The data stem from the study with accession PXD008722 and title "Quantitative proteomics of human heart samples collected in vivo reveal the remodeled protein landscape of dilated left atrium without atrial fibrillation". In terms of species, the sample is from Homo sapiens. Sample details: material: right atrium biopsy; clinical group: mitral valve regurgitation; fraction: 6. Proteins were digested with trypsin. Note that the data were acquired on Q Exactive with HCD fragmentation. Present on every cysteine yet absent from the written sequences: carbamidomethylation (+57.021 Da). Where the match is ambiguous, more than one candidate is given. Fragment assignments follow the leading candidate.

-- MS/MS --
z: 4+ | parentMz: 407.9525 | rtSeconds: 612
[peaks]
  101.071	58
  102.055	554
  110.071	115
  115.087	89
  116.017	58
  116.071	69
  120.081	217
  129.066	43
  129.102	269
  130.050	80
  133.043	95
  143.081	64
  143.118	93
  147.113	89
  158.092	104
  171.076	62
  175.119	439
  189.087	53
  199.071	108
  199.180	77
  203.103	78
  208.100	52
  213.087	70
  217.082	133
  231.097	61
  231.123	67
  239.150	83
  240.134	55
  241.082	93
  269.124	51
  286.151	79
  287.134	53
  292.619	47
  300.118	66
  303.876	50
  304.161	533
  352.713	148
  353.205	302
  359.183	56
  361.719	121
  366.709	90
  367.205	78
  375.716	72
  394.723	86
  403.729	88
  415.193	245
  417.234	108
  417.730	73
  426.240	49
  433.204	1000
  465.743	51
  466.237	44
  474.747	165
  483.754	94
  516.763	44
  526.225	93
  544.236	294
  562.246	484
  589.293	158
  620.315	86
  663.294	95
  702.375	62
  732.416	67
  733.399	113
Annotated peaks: y3 at 433.204; imm(E) at 102.055; y2 at 304.161; y4 at 562.246; y1 at 175.119; y4-H2O at 544.236; y3-H2O at 415.193; b2-H2O²⁺ at 120.081; b9-H2O²⁺ at 474.747; internal TD at 217.082; imm(H) at 110.071; b7-NH3 at 733.399; internal TD-H2O at 199.071; b8-H2O²⁺ at 417.234; y1-NH3 at 158.092; y5 at 663.294; b9²⁺ at 483.754; b7-H2O²⁺ at 366.709; b6-NH3 at 620.315; b2-H2O at 239.150; y2-H2O at 286.151; b7-NH3²⁺ at 367.205; internal TE-CO at 203.103; b8-NH3²⁺ at 417.730; b7²⁺ at 375.716; internal TE-H2O at 213.087; b7-H2O at 732.416; internal TE at 231.097; a1 at 101.071; b2-NH3 at 240.134; internal TD-CO at 189.087; y2-NH3 at 287.134; y3-H2O²⁺ at 208.100; b8²⁺ at 426.240
Best match: QKHVSGITDTEEER
Confidence: 99%
Elemental formula: C66H109N21O27 | Error: +0.4 ppm | Intensity explained: 69% | Backbone bonds with an ion: 7 of 13 | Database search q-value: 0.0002 | Protein's organism: Homo sapiens